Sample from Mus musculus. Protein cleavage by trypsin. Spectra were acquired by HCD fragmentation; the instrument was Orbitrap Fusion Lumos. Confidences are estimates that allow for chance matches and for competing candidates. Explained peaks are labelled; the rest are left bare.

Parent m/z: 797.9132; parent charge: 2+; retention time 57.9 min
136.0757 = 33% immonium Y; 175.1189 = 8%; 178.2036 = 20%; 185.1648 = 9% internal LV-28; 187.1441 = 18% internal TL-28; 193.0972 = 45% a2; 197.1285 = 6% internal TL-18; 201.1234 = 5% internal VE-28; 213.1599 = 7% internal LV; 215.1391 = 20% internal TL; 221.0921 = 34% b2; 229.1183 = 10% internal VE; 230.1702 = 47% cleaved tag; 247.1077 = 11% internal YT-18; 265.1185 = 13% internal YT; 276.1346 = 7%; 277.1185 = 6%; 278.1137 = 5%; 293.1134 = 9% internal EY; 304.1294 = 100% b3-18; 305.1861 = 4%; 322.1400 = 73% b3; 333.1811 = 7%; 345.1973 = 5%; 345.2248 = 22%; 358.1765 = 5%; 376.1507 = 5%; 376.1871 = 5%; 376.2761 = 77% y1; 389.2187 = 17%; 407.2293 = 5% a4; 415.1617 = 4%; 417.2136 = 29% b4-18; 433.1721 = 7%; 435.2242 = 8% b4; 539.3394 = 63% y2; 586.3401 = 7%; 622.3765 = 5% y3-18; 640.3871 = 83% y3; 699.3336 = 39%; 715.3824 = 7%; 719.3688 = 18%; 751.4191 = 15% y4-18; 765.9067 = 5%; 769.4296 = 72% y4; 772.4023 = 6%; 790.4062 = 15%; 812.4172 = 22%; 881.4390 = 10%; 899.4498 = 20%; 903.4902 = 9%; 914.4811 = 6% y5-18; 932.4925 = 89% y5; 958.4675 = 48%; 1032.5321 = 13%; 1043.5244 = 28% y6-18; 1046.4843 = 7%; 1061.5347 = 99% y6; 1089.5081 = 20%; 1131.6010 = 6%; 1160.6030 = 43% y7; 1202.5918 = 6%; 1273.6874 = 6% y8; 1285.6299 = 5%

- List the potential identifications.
  GYTLVEYETYK(+229.16)
ID confidence: confident, 99%